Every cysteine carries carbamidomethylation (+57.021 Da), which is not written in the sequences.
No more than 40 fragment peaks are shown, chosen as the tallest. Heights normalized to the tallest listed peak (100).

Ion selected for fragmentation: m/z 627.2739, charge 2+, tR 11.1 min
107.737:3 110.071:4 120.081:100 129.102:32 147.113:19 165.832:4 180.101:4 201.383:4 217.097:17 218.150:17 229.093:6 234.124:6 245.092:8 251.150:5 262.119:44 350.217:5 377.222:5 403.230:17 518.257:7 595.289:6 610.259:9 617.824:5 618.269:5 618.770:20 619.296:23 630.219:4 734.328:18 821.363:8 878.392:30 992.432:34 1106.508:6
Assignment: FNNGSDTDGQAK
Confidence: 0.99
PTMs: none
Formula: C50H76N16O22
Matched intensity: 83%
Bonds covered: 9 of 11
Neutral mass: 1252.533 Da
Annotated peaks: 120.081 [immonium F], 129.102 [y1-H2O+], 147.113 [y1+], 218.150 [y2+], 229.093 [internal-NN], 234.124 [a2+], 245.092 [b2-NH3+], 262.119 [b2+], 403.230 [y4+], 518.257 [y5+], 618.269 [p-H2O++], 618.770 [p-NH3++], 619.296 [y6+], 734.328 [y7+], 821.363 [y8+], 878.392 [y9+], 992.432 [y10+]

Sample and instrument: The protease used was trypsin.